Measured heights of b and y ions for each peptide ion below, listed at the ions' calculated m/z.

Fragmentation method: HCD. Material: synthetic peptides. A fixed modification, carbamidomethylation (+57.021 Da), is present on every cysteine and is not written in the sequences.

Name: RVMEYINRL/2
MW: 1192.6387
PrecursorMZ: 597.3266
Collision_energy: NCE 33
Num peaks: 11
132.102 11 y1
387.217 16 b3
516.260 78 b4
531.779 100 b8²⁺
678.393 66 y5
679.323 71 b5
792.407 77 b6
807.436 28 y6
906.450 53 b7
938.476 71 y7
1037.545 69 y8

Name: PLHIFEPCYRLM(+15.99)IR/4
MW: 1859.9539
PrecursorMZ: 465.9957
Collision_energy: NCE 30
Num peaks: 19
175.119 5 y1
211.144 8 b2
304.681 8 b5²⁺
348.203 30 b3
369.203 21 b6²⁺
375.528 32 y8³⁺
417.729 5 b7²⁺
434.247 11 y6²⁺
435.238 2 y3
461.287 19 b4
514.262 14 y7²⁺
562.789 100 y8²⁺
588.641 3 y13³⁺
608.355 8 b5
627.310 20 y9²⁺
700.844 16 y10²⁺
737.398 5 b6
757.386 4 y11²⁺
834.451 2 b7

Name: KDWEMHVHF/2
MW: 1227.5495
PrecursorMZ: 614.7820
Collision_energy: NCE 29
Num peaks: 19
166.086 9 y1
244.129 20 b2
303.145 100 y2
402.214 19 y3
414.179 8 b6²⁺
430.208 6 b3
463.713 3 b7²⁺
493.221 8 y7²⁺
532.243 75 b8²⁺
539.273 20 y4
550.735 9 y8²⁺
559.251 6 b4
670.313 21 y5
690.292 6 b5
799.356 25 y6
827.350 25 b6
926.419 66 b7
985.435 33 y7
1100.462 38 y8

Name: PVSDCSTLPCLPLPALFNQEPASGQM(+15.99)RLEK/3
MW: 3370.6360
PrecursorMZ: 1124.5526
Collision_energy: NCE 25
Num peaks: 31
147.113 3 y1
197.128 8 b2
284.160 5 b3
399.187 15 b4
559.218 9 b5
566.793 7 y10²⁺
646.250 8 b6
747.298 7 b7
752.365 5 y13²⁺
825.899 4 y14²⁺
860.382 29 b8
882.441 5 y15²⁺
964.488 3 y8
966.486 21 y17²⁺
1071.554 26 y19²⁺
1128.096 4 y20²⁺
1132.578 17 y10
1208.112 3 y21²⁺
1230.549 7 b11
1256.638 100 y22²⁺
1261.620 4 y11
1313.180 10 y23²⁺
1363.704 6 y24²⁺
1389.679 6 y12
1407.220 7 y25²⁺
1440.686 7 b13
1544.749 3 y27²⁺
1588.265 6 y28²⁺
1608.776 64 b15
1650.790 3 y14
1931.964 6 y17

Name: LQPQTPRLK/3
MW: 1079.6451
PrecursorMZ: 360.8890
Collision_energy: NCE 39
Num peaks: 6
147.113 54 y1
242.150 27 b2
260.197 13 y2
513.351 98 y4
614.398 100 y5
742.457 90 y6